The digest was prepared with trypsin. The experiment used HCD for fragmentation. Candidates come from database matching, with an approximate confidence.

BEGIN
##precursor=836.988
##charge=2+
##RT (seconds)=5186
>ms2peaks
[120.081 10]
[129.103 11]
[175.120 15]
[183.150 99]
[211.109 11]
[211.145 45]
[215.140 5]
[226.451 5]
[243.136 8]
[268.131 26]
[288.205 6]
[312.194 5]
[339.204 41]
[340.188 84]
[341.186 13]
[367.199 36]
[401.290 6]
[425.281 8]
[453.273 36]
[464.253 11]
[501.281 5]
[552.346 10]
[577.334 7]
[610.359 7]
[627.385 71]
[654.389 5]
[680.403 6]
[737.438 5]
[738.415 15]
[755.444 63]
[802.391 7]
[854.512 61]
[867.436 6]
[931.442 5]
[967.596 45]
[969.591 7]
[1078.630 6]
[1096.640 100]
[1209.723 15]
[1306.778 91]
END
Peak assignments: y1 +R 175.12 | y2 +L 288.21 | y3 +I 401.29 | y5 +PE 627.39 | y6 +Q 755.44 | y7 +V 854.51 | y8 +L 967.60 | y9 +E 1096.64 | y10 +I 1209.72 | y11 +P 1306.78 | b2 +IN[Ammonia-loss] 211.11 | b3 +G 268.13 | b4 +V 367.20 | b5 +P 464.25 | b6 +I 577.33 | y5-NH3 610.36 | y6-H2O 737.44 | y6-NH3 738.42 | y9-H2O 1078.63 | a4 339.20 | int. PI-CO 183.15 | int. PI 211.15 | int. IE-CO 215.14 | int. IE 243.14 | int. PIE 340.19 | int. PIEL 453.27 | int. PIELVQ 680.40
ID: IN[Ammonia-loss]GVPIELVQPEILR (0.70) or another sequence or form (0.30)
Measured neutral mass: 1671.961 Da